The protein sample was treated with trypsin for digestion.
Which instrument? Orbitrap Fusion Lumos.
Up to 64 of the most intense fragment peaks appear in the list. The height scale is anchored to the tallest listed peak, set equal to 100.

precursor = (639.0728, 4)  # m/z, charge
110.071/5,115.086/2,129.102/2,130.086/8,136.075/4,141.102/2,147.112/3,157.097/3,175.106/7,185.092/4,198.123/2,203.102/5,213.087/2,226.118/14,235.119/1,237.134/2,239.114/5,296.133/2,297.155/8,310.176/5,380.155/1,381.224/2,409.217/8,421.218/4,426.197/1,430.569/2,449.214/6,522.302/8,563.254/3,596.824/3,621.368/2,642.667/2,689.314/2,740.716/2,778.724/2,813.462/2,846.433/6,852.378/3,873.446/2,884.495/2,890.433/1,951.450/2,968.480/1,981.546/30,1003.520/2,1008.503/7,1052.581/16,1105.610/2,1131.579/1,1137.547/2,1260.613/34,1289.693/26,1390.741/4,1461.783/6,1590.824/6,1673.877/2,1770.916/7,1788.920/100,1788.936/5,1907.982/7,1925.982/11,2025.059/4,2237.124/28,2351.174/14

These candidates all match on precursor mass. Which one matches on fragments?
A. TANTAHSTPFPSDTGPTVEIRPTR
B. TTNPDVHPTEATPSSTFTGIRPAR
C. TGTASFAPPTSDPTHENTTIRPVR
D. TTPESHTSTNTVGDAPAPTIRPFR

B, that is, TTNPDVHPTEATPSSTFTGIRPAR.

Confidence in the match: 99%
Fragment matches:
| m/z | ion |
|---|---|
| 110.071 | imm. H |
| 175.106 | a(2) |
| 185.092 | b(2)-H2O |
| 203.102 | b(2) |
| 213.087 | internal-PD |
| 235.119 | internal-HP |
| 237.134 | internal-VH |
| 426.197 | internal-NPDV |
| 430.569 | y(12)^3+ |
| 449.214 | internal-PDVH |
| 596.824 | y(11)^2+ |
| 642.667 | y(18)^3+ |
| 846.433 | y(16)^2+ |
| 1105.610 | y(10) |
| 1289.693 | y(12) |
| 1390.741 | y(13) |
| 1461.783 | y(14) |
| 1590.824 | y(15) |
| 1770.916 | y(17)-H2O |
| 1788.920 | y(17) |
| 1907.982 | y(18)-H2O |
| 1925.982 | y(18) |
| 2025.059 | y(19) |
| 2237.124 | y(21) |
| 2351.174 | y(22) |